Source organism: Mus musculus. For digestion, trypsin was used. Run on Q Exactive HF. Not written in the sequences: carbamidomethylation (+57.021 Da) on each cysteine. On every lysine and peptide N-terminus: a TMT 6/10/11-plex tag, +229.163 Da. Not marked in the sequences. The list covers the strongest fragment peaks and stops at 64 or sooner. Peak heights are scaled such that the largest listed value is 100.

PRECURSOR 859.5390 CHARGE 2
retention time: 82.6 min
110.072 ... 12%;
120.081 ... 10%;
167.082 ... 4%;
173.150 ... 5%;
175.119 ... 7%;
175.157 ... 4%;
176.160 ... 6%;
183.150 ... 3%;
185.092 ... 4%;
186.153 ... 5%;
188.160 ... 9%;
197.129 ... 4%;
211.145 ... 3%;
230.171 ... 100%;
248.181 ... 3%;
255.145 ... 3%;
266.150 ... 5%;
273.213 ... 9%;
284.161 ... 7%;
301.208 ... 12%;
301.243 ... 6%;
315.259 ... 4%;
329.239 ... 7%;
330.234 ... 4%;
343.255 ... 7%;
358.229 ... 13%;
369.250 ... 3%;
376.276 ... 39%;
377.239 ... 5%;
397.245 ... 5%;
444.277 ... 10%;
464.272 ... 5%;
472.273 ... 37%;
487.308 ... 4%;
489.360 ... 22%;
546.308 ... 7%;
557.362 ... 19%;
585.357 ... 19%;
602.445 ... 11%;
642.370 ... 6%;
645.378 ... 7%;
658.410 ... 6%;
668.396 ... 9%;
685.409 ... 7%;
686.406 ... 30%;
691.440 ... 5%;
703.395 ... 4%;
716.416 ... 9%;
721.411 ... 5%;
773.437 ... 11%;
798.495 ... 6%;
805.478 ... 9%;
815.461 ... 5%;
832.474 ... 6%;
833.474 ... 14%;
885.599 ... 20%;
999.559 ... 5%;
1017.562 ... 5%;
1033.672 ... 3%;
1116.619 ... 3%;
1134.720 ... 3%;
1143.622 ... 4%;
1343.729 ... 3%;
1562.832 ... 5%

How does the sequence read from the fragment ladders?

The precursor's neutral mass is 1717.063 Da, given m/z 859.5390 and charge 2+.

The y series is read from the C-terminus and starts from water plus a proton (19.018):
y1 376.276: +357.258 = K(+229.16)
y2 489.360: +113.084 = L/I
y3 602.445: +113.085 = L/I
y? 885.599: +283.154 = residues left unassigned
Gap from the last y ion to MH+: 832.47 = residues left unassigned

With a proton (1.007) as the starting point, the b ladder from the N-terminus reads:
b1 301.208: +300.201 = A with the terminal +229.16
b2 358.229: +57.021 = G
b3 472.273: +114.044 = N
b4 585.357: +113.084 = L/I
b5 686.406: +101.049 = T
b6 833.474: +147.068 = F
b8 1017.562: +184.088 = a mass that would fit P + S
b9 1116.619: +99.057 = V
MH+ - H2O - last b ion: 583.44 = residues left unassigned

From these steps alone: AGNLTF[184.088 Da]VLLK. Read L as L or I.

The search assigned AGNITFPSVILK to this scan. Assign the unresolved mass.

PS accounts for the 184.088 gap (calc. 184.085).
Its calculated mass is 1717.054 Da, and the precursor gives 1717.063.

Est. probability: 99%
Ions assigned:
- tag ion, 230.171
- y1, 376.276
- b3, 472.273
- b5, 686.406
- y2, 489.360
- y6, 885.599
- a4, 557.362
- b4, 585.357
- b6, 833.474
- b2, 358.229
- b1, 301.208
- y3, 602.445
- a3, 444.277
- F immonium, 120.081
- a6, 805.478
- b5-H2O, 668.396
- a1, 273.213
- int(PSV), 284.161
- a5, 658.410
- int(PSV-H2O), 266.150
- b8, 1017.562
- b6-H2O, 815.461
- int(PSVI), 397.245
- int(PS), 185.092
- int(PS-H2O), 167.082
- a2, 330.234
- b9, 1116.619